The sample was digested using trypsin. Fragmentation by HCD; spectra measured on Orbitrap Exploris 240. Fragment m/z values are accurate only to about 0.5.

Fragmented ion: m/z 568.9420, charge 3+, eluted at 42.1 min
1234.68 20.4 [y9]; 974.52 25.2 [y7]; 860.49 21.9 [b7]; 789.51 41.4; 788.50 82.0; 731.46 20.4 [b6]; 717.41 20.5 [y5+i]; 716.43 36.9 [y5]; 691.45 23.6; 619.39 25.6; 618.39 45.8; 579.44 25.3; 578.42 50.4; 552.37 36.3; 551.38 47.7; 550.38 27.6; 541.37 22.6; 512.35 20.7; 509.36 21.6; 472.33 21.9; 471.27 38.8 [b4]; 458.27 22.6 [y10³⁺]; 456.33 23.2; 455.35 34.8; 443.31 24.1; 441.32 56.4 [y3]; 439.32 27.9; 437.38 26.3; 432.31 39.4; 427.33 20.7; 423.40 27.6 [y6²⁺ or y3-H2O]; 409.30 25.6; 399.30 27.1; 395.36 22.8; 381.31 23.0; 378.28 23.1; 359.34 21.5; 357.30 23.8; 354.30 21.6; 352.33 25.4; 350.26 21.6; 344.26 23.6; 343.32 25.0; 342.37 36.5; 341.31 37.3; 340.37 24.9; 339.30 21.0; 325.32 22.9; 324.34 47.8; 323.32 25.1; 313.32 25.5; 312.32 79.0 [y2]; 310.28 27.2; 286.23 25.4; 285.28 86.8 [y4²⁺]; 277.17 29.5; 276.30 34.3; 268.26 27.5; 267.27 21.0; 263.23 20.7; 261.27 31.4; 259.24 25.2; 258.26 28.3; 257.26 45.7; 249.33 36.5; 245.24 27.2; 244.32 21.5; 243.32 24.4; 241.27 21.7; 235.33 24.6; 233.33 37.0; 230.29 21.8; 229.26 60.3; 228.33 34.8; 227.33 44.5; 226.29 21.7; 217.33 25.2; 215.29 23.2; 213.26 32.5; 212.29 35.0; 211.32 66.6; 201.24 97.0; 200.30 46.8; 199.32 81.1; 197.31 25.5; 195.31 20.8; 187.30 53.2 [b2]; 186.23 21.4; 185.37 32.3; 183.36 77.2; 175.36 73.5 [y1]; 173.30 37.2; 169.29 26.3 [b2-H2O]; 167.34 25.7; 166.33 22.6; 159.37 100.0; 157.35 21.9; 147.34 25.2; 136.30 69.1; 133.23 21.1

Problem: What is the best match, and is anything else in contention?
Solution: SVFHFIEEFQEHR (secure)

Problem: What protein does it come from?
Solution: Flocculation protein FLO11 isoform X1 (409093, A0A7M7M101), residues 37 to 49.

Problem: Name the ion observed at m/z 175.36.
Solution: Ion y1 is the peak at m/z 175.36: the last residue (R), charge 1+.

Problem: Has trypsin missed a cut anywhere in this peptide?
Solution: No.